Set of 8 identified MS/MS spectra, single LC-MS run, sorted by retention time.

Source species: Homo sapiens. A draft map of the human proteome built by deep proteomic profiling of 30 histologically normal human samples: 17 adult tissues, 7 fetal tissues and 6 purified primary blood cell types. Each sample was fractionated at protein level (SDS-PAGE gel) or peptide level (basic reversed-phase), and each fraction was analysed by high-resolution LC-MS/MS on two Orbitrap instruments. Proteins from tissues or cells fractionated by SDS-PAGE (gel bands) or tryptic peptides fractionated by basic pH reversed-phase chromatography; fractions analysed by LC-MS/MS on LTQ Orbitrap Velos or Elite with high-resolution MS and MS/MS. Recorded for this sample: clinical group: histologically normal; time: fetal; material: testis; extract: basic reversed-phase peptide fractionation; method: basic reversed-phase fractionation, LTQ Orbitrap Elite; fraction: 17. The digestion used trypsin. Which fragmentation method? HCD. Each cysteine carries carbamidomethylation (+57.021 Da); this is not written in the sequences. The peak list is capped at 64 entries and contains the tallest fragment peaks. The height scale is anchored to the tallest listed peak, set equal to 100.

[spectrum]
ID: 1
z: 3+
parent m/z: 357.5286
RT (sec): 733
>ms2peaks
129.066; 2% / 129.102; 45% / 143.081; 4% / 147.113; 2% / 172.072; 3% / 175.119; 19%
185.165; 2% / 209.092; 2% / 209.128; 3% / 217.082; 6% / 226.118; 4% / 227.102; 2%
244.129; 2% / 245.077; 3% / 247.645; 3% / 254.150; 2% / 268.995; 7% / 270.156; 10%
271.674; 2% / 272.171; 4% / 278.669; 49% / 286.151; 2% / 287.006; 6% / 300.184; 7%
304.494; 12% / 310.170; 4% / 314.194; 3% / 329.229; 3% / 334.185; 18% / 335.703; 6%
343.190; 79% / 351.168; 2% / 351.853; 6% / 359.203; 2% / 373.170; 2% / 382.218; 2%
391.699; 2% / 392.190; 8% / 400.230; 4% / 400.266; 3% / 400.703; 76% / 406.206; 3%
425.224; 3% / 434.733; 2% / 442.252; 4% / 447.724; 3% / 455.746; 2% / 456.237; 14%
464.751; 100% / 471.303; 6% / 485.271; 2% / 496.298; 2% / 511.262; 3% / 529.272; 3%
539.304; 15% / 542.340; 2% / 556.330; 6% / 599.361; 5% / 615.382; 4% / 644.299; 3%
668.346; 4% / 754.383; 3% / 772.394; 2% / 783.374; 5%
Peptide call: [Carbamyl]-VKDEPQRR
Confidence: confident
Other possibilities: none
Labelled peaks:
175.119  y1 +R
556.330  y4 +PQR
278.669  y4(2+)
343.190  y5(2+) +E
400.703  y6(2+) +D
464.751  y7(2+) +K
310.170  y7(3+)
143.081  b1 +[Carbamyl]-V
314.194  y2-NH3
442.252  y3-NH3
539.304  y4-NH3
270.156  y4-NH3(2+)
668.346  y5-NH3
334.185  y5-H2O(2+)
783.374  y6-NH3
391.699  y6-H2O(2+)
392.190  y6-NH3(2+)
455.746  y7-H2O(2+)
456.237  y7-NH3(2+)
254.150  b2-NH3
351.853  parent-NH3(3+)
209.092  int(EP-H2O)
217.082  int(DE-CO)
226.118  int(PQ)
227.102  int(EP)
244.129  int(KD)
245.077  int(DE)
373.170  int(KDE)
382.218  int(PQR)
511.262  int(EPQR)

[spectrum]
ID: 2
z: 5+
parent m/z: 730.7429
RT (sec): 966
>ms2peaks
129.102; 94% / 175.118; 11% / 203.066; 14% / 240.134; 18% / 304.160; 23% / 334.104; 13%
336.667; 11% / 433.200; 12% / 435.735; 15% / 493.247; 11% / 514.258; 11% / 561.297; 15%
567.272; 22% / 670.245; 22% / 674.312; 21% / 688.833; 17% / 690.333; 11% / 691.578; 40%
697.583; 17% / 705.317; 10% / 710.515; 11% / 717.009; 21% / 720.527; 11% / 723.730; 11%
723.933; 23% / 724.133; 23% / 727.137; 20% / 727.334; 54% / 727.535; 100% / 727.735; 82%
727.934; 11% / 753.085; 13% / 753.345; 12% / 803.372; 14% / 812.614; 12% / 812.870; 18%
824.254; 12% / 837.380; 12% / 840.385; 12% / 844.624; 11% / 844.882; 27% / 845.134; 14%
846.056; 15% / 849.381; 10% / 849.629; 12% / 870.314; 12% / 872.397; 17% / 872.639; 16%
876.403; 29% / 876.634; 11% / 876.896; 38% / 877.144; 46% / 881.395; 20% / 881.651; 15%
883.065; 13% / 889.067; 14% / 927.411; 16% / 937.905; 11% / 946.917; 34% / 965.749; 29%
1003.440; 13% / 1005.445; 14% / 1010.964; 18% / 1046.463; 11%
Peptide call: KQEQKLDDEEEEKKEEEEKDKEGEEKEER
Confidence: confident
Other possibilities: none
Labelled peaks:
175.118  y1 +R
304.160  y2 +E
433.200  y3 +E
561.297  y4 +K
690.333  y5 +E
876.403  y7 +GE
1005.445  y8 +E
567.272  y9(2+) +K
688.833  y11(2+) +KD
753.345  y12(2+) +E
946.917  y15(2+) +EEE
1010.964  y16(2+) +K
674.312  y16(3+)
717.009  y17(3+) +K
846.056  y20(3+) +EEE
889.067  y21(3+) +E
927.411  y22(3+) +D
965.749  y23(3+) +D
1003.440  y24(3+) +L
514.258  b4
435.735  b7(2+) +KLD
493.247  b8(2+) +D
336.667  y5-H2O(2+)
937.905  y15-H2O(2+)
240.134  b2-NH3
727.137  parent-H2O(5+)
727.334  parent-NH3(5+)
727.535  parent-NH3(5+) 13C
727.735  parent-NH3(5+) 13C2
727.934  parent-NH3(5+) 13C3

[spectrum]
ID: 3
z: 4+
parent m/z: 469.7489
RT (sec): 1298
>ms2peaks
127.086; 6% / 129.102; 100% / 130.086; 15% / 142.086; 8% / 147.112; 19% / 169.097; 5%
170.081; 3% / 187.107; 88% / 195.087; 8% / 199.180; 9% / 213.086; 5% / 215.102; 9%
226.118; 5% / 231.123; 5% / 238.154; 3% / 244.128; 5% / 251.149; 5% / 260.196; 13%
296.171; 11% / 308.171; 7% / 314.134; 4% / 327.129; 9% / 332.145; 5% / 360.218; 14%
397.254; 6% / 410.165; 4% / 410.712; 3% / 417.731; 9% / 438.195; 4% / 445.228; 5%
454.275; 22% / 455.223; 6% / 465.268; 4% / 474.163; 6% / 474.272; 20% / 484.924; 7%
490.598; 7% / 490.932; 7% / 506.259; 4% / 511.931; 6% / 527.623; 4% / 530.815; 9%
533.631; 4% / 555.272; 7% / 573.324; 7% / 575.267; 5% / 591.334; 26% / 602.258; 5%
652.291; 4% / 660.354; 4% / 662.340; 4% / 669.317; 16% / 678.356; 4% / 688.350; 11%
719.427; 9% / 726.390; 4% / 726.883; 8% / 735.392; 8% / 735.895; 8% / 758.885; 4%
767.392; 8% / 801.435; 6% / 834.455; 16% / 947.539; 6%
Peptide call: DVKPDNM[Oxidation]LLDKHGHLK
Confidence: confident
Other possibilities: none
Labelled peaks:
147.112  y1 +K
260.196  y2 +L
397.254  y3 +H
454.275  y4 +G
591.334  y5 +H
296.171  y5(2+)
719.427  y6 +K
360.218  y6(2+)
834.455  y7 +D
417.731  y7(2+)
947.539  y8 +L
474.272  y8(2+)
530.815  y9(2+) +L
767.392  y13(2+)
511.931  y13(3+)
215.102  b2 +DV
555.272  b5 +KPD
669.317  b6 +N
129.102  y1-H2O
130.086  y1-NH3
465.268  y8-H2O(2+)
735.392  y13-CH4SO(2+)
758.885  y13-NH3(2+)
652.291  b6-NH3
187.107  a2
195.087  int(HG)
213.086  int(PD)
244.128  int(DK)
251.149  int(HL)
308.171  int(GHL)
327.129  int(PDN)
332.145  int(HGH)
445.228  int(HGHL)
455.223  int(KPDN)
474.163  int(PDNM[Oxidation])
735.895  y13-CH4SO(2+) 13C

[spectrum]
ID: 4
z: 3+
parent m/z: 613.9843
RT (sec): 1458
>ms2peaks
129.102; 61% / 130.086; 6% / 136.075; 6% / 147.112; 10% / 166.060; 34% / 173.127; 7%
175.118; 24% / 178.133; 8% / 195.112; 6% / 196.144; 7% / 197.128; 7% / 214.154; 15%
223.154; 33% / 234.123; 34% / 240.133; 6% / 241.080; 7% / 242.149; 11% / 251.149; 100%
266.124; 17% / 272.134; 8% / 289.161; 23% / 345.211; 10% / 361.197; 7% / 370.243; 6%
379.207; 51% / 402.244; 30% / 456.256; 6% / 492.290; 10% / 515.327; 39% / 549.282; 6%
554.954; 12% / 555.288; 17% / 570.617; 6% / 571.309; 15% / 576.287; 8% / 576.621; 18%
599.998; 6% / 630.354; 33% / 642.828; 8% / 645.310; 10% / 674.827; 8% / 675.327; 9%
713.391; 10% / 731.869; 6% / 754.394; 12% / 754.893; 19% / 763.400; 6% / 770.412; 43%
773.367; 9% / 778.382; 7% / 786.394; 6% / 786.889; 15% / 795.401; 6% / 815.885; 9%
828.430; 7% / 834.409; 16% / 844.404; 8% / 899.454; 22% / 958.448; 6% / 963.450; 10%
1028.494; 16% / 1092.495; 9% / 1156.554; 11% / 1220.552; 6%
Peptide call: LHQIKQEEGM[Oxidation]DLINR
Confidence: confident
Other possibilities: none
Labelled peaks:
175.118  y1 +R
289.161  y2 +N
402.244  y3 +I
515.327  y4 +L
630.354  y5 +D
834.409  y7 +GM[Oxidation]
963.450  y8 +E
1092.495  y9 +E
1220.552  y10 +Q
674.827  y11(2+) +K
795.401  y13(2+) +QI
576.287  y14(3+) +H
251.149  b2 +LH
379.207  b3 +Q
492.290  b4 +I
272.134  y2-NH3
713.391  y6-CH4SO
770.412  y7-CH4SO
899.454  y8-CH4SO
1028.494  y9-CH4SO
1156.554  y10-CH4SO
642.828  y11-CH4SO(2+)
763.400  y13-CH4SO(2+)
786.394  y13-H2O(2+)
786.889  y13-NH3(2+)
361.197  b3-H2O
223.154  a2
214.154  int(QI-CO)
242.149  int(QI)
266.124  int(HQ)
370.243  int(QIK)
675.327  y11(2+) 13C

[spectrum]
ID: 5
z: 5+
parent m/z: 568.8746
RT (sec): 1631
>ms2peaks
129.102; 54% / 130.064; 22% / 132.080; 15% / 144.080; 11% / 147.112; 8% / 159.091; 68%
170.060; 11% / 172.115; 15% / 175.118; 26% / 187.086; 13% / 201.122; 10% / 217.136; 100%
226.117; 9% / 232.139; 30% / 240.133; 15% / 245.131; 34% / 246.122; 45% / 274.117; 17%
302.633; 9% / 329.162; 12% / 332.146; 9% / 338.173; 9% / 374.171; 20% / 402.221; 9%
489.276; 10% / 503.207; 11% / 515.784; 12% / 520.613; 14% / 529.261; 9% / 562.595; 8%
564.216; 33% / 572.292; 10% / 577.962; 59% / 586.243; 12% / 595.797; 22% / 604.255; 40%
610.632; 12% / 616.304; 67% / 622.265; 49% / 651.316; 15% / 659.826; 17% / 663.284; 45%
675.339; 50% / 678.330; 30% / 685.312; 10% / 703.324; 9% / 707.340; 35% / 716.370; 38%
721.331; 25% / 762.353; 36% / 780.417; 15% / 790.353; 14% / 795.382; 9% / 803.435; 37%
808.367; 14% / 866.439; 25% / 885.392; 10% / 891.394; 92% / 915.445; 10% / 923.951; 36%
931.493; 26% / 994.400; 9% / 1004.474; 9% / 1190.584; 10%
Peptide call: KCMTTVSWDGDKLQCVQKGEKEGR
Confidence: confident
Other possibilities: none
Labelled peaks:
175.118  y1 +R
232.139  y2 +G
489.276  y4 +KE
675.339  y6 +GE
338.173  y6(2+)
803.435  y7 +K
402.221  y7(2+)
931.493  y8 +Q
515.784  y9(2+) +V
1190.584  y10 +C
595.797  y10(2+)
659.826  y11(2+) +Q
716.370  y12(2+) +L
780.417  y13(2+) +K
520.613  y13(3+)
866.439  y15(2+) +GD
577.962  y15(3+)
923.951  y16(2+) +D
616.304  y16(3+)
678.330  y17(3+) +W
707.340  y18(3+) +S
622.265  b5
721.331  b6 +V
808.367  b7 +S
651.316  y11-NH3(2+)
915.445  y16-NH3(2+)
503.207  b4-H2O
604.255  b5-H2O
302.633  b5-H2O(2+)
703.324  b6-H2O
790.353  b7-H2O
201.122  int(TV)
246.122  int(SW-CO)
274.117  int(SW)
159.091  imm W

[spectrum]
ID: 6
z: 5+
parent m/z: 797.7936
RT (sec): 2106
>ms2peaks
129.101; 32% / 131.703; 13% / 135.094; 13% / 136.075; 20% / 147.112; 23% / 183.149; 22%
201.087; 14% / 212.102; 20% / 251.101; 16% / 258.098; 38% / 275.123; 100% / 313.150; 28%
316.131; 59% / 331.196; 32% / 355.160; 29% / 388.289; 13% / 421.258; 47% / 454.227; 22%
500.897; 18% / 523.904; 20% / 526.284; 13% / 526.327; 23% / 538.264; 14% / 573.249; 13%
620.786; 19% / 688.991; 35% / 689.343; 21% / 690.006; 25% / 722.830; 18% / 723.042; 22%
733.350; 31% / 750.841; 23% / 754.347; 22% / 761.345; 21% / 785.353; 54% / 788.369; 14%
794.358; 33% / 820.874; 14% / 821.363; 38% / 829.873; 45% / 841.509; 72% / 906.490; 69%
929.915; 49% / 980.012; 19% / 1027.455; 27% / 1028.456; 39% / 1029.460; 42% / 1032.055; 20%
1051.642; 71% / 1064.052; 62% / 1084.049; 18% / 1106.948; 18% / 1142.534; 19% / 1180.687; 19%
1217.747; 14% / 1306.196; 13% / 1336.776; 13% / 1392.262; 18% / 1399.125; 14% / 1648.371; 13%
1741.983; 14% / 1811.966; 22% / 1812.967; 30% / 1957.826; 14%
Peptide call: HHPSNKEEEGLANGSAAEPAM[Oxidation]PNTYGVEPLPQEVLKK
Confidence: fairly confident
Other possibilities: none
Labelled peaks:
147.112  y1 +K
388.289  y3 +LK
841.509  y7
421.258  y7(2+)
1051.642  y9 +PL
526.327  y9(2+)
1180.687  y10 +E
1336.776  y12 +GV
1811.966  y16
906.490  y16(2+)
980.012  y17(2+) +M[Oxidation]
1064.052  y19(2+) +PA
275.123  b2 +HH
573.249  b5 +PSN
750.841  b14(2+)
500.897  b14(3+)
794.358  b15(2+) +S
829.873  b16(2+) +A
929.915  b18(2+) +AE
129.101  y1-H2O
1032.055  y19-CH4SO(2+)
620.786  b11-H2O(2+)
785.353  b15-H2O(2+)
820.874  b16-H2O(2+)
821.363  b16-NH3(2+)
201.087  int(AE)
212.102  int(PN)
313.150  int(PNT)
316.131  int(PAM[Oxidation])
355.160  int(PQE)
454.227  int(PQEV)
136.075  imm Y
1812.967  y16 13C

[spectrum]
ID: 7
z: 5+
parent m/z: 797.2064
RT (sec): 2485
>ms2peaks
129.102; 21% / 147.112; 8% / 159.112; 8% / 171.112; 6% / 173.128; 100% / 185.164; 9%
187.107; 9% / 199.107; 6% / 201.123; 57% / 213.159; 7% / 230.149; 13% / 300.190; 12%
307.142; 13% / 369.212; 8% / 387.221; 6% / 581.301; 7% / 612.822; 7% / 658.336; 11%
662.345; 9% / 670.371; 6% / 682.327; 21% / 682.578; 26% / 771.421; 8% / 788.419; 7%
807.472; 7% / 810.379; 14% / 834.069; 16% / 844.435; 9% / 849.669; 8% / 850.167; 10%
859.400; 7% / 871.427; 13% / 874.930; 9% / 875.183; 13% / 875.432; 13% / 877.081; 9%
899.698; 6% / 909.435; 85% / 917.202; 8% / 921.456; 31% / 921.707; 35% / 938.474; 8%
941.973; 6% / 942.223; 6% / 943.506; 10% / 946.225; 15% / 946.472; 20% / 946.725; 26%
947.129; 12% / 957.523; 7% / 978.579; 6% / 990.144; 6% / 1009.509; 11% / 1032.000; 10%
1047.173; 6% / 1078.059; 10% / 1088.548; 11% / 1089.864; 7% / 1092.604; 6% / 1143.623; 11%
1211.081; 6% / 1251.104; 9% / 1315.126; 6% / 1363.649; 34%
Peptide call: SLVSVTKEGLELPEDEEEKKKMEESKAKFENLCK
Confidence: fairly confident
Other possibilities: none
Labelled peaks:
147.112  y1 +K
307.142  y2 +C
810.379  y6
938.474  y7 +K
1009.509  y8 +A
612.822  y10(2+) +SK
871.427  y14(2+)
834.069  y20(3+)
1315.126  y21(2+) +E
877.081  y21(3+)
1363.649  y22(2+) +P
909.435  y22(3+)
947.129  y23(3+) +L
990.144  y24(3+) +E
1089.864  y27(3+) +EGL
201.123  b2 +SL
300.190  b3 +V
387.221  b4 +S
1143.623  b11
129.102  y1-H2O
369.212  b4-H2O
173.128  a2
159.112  int(VS-CO)
171.112  int(GL)
185.164  int(LV-CO)
187.107  int(VS)
213.159  int(LV)
230.149  int(TK)

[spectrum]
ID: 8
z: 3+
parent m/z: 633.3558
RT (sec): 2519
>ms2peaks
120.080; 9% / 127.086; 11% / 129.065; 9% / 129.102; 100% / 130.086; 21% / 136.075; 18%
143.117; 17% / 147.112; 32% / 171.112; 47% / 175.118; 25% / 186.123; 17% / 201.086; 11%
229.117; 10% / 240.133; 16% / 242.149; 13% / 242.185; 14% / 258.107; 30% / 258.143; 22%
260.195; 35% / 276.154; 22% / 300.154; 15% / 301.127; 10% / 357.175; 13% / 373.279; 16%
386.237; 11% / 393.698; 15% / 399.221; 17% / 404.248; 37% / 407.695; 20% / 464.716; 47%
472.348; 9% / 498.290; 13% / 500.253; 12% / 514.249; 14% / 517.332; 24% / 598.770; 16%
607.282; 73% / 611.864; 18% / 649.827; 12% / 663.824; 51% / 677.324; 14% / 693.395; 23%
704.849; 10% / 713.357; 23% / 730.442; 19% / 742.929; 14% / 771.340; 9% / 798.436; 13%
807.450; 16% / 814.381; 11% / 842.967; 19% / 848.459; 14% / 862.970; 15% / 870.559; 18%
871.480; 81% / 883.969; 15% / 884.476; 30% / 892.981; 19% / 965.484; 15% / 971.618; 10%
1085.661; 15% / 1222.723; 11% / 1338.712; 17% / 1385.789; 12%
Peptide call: [Carbamyl]-IGAEVYHNLKNVIKEK
Confidence: confident
Other possibilities: none
Labelled peaks:
147.112  y1 +K
276.154  y2 +E
404.248  y3 +K
517.332  y4 +I
730.442  y6 +NV
971.618  y8 +LK
1085.661  y9 +N
1222.723  y10 +H
611.864  y10(2+)
1385.789  y11 +Y
693.395  y11(2+)
742.929  y12(2+) +V
807.450  y13(2+) +E
842.967  y14(2+) +A
871.480  y15(2+) +G
130.086  y1-NH3
258.143  y2-H2O
386.237  y3-H2O
862.970  y15-NH3(2+)
129.102  a1
186.123  a2
129.065  int(GA)
201.086  int(AE)
229.117  int(EV)
242.185  int(LK)
258.107  int(GAE)
300.154  int(AEV)
301.127  int(YH)
357.175  int(GAEV)
136.075  imm Y